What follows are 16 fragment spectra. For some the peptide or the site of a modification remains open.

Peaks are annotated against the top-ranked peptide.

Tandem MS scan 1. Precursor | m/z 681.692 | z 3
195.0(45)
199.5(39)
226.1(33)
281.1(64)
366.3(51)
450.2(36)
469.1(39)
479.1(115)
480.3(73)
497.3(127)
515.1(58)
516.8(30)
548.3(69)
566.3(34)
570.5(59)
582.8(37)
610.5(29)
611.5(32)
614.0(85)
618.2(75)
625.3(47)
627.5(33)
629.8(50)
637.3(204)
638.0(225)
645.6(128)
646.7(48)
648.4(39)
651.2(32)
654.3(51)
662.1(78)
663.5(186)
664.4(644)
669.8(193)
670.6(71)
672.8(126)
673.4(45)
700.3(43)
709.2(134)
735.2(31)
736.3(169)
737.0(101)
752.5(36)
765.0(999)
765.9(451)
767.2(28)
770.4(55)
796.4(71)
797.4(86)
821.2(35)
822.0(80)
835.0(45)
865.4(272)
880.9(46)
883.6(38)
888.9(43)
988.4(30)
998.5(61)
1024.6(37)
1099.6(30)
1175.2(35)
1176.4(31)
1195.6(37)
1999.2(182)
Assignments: y5 566.3 | y12^2+ 637.3 | y14^2+ 736.3 | y15^2+ 765.0 | y17^2+ 865.4 | b5 515.1 | b8 770.4 | y6-NH3 663.5 | b5-H2O 497.3 | b7-NH3 654.3 | b8-H2O 752.5 | b14-H2O^2+ 673.4
First choice: EGQSIGVVPPGVDQNGKPHK, good

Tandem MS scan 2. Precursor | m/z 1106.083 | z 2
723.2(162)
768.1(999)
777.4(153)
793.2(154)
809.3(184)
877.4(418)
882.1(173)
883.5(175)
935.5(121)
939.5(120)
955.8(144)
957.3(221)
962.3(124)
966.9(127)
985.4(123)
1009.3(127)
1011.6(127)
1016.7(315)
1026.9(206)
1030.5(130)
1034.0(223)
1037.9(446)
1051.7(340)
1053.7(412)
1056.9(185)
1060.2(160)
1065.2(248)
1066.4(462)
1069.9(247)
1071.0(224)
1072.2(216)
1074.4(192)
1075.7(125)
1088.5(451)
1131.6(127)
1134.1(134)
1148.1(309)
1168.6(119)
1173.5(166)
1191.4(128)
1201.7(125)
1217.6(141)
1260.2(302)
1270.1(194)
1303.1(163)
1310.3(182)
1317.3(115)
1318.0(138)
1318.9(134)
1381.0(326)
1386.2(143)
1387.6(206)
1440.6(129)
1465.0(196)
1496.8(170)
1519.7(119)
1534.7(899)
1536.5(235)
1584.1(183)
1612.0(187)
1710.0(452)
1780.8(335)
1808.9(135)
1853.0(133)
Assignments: y10 1016.7 | y12 1201.7 | y14 1387.6 | y19 1853.0 | b19 1710.0 | b20 1808.9
First choice: ALSSPAALIADNAGTEGAVVVER, good

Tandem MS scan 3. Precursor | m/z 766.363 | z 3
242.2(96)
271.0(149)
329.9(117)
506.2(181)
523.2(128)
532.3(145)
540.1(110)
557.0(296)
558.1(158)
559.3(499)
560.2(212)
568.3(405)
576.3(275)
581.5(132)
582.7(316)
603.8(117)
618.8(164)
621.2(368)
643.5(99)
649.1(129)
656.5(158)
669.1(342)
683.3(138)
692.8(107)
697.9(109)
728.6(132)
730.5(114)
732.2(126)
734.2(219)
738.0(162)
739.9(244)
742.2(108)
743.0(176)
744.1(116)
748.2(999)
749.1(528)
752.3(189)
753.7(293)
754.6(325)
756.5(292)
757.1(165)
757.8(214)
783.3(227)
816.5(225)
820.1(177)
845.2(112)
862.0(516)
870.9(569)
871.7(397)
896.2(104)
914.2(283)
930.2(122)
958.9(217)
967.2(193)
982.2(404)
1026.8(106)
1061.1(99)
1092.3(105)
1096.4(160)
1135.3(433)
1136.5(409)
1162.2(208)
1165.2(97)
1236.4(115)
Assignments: y6 752.3 | y8 967.2 | y10 1135.3 | y10^2+ 568.3 | y11 1236.4 | y11^2+ 618.8 | y13^2+ 757.8 | y15^2+ 870.9 | b4 329.9 | b6 557.0 | b8 783.3 | b9 914.2 | b11 1162.2 | b11^2+ 581.5 | y6-H2O 734.2 | b6-NH3 540.1 | b9-H2O 896.2 | b12-H2O^2+ 621.2 | b10 or y19-H2O^2+ 1061.1
First choice: TGGNQVPEMFTPANTAIYEEK, good

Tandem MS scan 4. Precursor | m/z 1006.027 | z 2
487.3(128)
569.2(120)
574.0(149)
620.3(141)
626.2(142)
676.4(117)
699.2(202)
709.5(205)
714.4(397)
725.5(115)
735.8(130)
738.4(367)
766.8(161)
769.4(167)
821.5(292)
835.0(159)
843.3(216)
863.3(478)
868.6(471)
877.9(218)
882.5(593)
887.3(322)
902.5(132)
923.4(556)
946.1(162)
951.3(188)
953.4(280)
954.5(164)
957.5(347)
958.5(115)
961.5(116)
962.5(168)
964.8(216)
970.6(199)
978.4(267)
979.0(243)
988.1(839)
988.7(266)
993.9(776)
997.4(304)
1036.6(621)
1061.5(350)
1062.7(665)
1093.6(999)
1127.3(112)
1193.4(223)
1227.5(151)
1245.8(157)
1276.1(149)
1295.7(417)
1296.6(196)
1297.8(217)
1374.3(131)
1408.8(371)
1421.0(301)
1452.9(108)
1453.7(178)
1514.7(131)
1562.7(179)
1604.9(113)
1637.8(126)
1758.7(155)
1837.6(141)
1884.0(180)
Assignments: y6 714.4 | y8 882.5 | y10 1036.6 | y11 1093.6 | y13 1295.7 | y14 1408.8 | y16^2+ 835.0 | b13 1297.8 | b9-H2O 957.5 | parent-H2O^2+ 997.4 | y13 iso1 1296.6
First choice: NVEFLITTGPGPAPQLDNK, good

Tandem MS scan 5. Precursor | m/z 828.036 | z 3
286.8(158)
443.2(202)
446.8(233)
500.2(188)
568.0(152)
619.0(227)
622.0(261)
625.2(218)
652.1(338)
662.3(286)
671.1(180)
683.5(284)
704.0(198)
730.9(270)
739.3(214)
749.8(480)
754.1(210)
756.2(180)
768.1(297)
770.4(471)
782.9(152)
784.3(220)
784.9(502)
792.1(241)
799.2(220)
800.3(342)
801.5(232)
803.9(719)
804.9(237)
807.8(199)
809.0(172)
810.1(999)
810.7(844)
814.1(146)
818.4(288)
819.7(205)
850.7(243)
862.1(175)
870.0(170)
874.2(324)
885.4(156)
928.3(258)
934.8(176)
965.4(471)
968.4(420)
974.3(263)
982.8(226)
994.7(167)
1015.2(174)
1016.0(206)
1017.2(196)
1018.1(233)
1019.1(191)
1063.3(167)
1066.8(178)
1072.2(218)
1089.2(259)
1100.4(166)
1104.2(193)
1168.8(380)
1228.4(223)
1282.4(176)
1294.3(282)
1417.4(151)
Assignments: y6 814.1 | y7 928.3 | y8 1015.2 | y14^2+ 810.1 | b21^2+ 1168.8 | b5-H2O 500.2
First choice: SAEMVTDEGAIYVTSNM[+15.9949]GYNWK, good

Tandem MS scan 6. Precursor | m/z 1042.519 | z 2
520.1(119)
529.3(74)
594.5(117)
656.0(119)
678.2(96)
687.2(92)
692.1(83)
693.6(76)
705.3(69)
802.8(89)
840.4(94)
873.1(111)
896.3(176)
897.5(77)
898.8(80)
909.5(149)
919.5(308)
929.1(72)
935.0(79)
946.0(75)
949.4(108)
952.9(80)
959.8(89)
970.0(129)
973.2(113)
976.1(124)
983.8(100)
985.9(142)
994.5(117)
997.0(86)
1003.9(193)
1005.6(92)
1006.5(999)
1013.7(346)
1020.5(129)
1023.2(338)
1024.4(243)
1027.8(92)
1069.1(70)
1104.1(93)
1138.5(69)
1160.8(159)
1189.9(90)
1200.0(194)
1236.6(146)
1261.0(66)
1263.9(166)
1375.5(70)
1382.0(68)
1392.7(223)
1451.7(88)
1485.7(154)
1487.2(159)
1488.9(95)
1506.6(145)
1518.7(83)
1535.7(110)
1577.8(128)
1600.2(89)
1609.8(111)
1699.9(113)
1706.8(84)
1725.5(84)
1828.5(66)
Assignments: y5 692.1 | y7 896.3 | y9 1138.5 | y12 1451.7 | b4 520.1 | b12 1392.7 | b8-NH3 929.1 | b12-NH3 1375.5 | y7 iso1 897.5
First choice: DYQLIQQGEIGM[+15.9949]AIWFR, good

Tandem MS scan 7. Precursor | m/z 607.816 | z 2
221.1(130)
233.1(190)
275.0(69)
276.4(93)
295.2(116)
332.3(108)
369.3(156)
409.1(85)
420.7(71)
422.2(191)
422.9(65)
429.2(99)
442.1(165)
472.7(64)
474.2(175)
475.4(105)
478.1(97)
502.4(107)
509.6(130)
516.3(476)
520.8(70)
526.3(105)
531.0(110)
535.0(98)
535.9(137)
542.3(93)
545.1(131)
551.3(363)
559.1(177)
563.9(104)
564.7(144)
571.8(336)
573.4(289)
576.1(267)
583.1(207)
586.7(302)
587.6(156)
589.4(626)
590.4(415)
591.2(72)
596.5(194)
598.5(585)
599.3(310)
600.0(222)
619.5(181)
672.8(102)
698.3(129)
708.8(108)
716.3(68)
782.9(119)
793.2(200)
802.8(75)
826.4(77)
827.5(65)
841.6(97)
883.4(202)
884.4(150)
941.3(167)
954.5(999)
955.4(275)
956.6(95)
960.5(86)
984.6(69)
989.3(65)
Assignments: y3 275.0 | y4 422.2 | y6 698.3 | y7 826.4 | y8 883.4 | y9 954.5 | y10^2+ 551.3 | b3 332.3 | b7 793.2 | a2 233.1 | parent-H2O^2+ 598.5 | y9 iso1 955.4
First choice: IFAGQYIM[+15.9949]AGK, firm

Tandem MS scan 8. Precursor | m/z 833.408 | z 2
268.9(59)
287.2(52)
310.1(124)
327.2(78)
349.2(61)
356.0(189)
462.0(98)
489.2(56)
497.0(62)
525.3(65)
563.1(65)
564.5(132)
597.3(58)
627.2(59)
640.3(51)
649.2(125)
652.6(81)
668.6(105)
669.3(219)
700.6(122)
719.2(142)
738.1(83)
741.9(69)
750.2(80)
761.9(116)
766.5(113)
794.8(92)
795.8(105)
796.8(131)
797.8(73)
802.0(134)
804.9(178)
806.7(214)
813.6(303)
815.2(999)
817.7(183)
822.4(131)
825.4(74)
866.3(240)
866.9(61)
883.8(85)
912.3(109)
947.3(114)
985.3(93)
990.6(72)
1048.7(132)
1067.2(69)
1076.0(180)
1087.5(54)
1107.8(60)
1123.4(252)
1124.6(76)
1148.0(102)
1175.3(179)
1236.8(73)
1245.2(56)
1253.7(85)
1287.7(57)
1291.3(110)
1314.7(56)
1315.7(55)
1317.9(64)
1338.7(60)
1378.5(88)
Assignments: y4 462.0 | y5 563.1 | y7 719.2 | y8 866.3 | y11 1123.4 | b10 947.3 | b6-H2O 525.3 | a4 287.2 | y11 iso1 1124.6
First choice: VGASEVGEAFGVTETGR, good

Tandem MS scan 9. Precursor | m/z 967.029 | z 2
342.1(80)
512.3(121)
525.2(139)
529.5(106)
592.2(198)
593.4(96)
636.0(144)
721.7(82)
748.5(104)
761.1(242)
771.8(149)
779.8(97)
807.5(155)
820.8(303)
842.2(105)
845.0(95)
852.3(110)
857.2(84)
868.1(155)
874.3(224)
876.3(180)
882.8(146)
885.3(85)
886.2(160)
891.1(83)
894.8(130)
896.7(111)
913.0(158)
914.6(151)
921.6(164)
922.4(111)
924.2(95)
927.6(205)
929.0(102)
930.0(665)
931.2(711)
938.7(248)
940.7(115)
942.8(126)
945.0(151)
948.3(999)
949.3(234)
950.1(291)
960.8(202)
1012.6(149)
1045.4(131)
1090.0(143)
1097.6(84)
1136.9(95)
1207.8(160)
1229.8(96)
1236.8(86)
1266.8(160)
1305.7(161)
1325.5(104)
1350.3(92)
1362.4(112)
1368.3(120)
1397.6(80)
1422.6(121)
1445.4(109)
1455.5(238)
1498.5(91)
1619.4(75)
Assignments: y13 1305.7 | y19^2+ 931.2 | b9 874.3 | y3-NH3 342.1 | b6-NH3 512.3 | b9-NH3 857.2
First choice: ATGQGNVVFVSSVAGVTAIR, good

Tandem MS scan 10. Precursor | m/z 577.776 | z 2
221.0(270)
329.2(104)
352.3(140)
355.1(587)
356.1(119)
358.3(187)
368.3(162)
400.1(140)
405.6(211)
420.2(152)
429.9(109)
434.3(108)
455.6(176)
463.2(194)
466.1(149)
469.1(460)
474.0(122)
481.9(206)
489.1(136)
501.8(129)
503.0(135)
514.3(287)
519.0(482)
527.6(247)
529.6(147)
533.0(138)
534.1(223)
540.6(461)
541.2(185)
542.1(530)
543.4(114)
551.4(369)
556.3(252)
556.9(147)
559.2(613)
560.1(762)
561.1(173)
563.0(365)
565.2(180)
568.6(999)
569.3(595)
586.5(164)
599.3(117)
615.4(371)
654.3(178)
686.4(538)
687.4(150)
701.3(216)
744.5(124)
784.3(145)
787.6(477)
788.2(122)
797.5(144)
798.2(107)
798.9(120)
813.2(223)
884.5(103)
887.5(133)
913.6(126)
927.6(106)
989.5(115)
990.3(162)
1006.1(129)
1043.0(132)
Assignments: y3 368.3 | y4 469.1 | b3 355.1 | b5 615.4 | b6 686.4 | b7 787.6 | b9 989.5 | parent-H2O^2+ 568.6 | b3 iso1 356.1 | b6 iso1 687.4
First choice: KLLEMATSDM[+15.9949], firm

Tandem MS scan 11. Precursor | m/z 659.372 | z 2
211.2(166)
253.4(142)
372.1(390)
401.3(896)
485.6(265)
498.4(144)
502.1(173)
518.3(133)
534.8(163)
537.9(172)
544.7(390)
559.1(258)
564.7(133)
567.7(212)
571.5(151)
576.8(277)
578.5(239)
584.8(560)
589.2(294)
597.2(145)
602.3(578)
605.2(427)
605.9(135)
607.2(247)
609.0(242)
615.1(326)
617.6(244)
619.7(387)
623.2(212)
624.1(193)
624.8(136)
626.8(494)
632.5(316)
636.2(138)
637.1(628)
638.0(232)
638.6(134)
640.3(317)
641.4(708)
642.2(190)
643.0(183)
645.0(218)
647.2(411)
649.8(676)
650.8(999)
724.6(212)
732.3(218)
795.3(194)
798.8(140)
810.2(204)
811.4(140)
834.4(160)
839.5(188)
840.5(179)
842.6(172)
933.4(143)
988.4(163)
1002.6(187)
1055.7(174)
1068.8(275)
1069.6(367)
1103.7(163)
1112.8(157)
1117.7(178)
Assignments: -
First choice: not identified

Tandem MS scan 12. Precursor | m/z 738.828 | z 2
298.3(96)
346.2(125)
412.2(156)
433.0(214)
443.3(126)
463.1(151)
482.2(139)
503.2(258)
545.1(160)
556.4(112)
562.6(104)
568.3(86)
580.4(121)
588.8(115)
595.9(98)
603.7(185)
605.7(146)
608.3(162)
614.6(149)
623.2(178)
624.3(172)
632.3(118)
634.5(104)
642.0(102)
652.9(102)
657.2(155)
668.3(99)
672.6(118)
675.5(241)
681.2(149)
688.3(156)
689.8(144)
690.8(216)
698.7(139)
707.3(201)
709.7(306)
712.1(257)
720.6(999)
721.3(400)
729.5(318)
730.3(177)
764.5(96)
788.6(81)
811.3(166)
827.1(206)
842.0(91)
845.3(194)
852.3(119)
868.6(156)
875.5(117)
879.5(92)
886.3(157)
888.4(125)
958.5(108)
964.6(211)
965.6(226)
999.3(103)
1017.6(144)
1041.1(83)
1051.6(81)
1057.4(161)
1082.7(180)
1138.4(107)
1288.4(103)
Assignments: -
First choice: no peptide assigned

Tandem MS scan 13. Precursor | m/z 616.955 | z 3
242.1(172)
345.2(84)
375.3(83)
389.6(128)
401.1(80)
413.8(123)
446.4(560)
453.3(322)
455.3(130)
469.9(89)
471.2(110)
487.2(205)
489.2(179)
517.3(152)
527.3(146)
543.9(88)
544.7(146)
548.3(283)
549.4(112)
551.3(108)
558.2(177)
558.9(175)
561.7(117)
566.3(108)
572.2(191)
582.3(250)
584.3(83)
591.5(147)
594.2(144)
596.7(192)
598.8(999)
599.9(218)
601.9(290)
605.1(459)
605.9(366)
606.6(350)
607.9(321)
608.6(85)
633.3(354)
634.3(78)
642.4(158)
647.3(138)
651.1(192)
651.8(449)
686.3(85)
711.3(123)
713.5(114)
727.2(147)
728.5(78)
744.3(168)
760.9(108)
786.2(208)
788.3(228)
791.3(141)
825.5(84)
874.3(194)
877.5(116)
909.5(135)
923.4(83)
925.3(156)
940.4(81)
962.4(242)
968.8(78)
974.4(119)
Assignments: y5 548.3 | y6 711.3 | y7 825.5 | y8 940.4 | b4 487.2 | b5 558.2 | b8 909.5 | b8^2+ 455.3 | b8-H2O^2+ 446.4 | y5 iso1 549.4
First choice: LHHVATSYDNYGNTEK, fair

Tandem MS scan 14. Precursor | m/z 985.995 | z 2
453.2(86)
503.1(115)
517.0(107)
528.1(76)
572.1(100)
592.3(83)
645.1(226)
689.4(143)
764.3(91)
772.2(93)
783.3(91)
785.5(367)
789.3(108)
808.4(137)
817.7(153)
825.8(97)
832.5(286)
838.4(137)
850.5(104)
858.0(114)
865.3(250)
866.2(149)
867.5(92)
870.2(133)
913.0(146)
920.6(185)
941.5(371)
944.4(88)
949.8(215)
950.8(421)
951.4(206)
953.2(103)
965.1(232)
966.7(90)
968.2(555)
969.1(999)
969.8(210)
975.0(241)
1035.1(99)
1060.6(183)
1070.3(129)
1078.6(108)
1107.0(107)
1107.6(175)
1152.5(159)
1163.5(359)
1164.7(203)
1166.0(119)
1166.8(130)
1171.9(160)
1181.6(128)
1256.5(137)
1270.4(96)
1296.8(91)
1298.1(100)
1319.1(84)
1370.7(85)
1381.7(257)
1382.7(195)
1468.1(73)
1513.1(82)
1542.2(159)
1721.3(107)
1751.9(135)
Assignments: y5 503.1 | y11 1163.5 | y13 1381.7 | b7 808.4 | b8 865.3 | b11 1270.4 | b5-H2O 572.1 | b8 iso1 866.2 | y13 iso1 1382.7
First choice: M[+15.9949]AELESMGLEYVVVSIGK, fair; MAELESM[+15.9949]GLEYVVVSIGK, speculative
These differ only in where the modification sits.

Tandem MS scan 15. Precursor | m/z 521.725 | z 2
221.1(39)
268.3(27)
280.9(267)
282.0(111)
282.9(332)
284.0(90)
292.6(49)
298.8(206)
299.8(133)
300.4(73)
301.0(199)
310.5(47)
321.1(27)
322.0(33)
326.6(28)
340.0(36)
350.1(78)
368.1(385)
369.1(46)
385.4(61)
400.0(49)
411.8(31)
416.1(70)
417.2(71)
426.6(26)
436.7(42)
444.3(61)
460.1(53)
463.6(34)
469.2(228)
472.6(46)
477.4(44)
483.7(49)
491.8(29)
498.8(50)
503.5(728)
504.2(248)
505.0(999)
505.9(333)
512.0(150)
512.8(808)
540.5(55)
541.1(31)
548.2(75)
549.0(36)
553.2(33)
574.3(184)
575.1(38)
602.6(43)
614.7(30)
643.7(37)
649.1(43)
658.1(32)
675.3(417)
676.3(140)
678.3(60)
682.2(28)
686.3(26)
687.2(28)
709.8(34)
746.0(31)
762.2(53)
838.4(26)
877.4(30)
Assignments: y2 280.9 | y3 368.1 | y4 469.2 | y6 687.2 | b5 574.3 | b6 675.3 | b8 877.4 | y3-H2O 350.1 | parent-H2O^2+ 512.8 | y3 iso1 369.1 | b5 iso1 575.1 | b6 iso1 676.3
First choice: LLEM[+15.9949]ATSDM[+15.9949], fair

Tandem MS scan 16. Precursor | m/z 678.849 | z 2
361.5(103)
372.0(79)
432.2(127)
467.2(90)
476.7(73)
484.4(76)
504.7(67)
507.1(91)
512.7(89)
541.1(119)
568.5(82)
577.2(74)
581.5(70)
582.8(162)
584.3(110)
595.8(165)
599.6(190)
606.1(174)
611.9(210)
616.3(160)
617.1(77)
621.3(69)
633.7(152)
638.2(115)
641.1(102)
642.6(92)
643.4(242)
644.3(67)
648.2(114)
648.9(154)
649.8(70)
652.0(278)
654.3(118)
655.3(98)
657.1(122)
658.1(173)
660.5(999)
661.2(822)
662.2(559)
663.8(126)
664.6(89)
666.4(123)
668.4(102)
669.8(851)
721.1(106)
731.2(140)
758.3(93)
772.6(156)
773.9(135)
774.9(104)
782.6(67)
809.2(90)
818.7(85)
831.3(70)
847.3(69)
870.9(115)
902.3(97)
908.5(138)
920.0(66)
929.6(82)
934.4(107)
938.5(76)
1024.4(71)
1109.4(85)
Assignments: -
First choice: no reliable match

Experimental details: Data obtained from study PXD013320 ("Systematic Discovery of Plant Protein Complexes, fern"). The analysed material came from Ceratopteris richardii. The proteins underwent trypsin digestion. Acquisition was done on Orbitrap Fusion. Fragment m/z values are accurate only to about 0.5.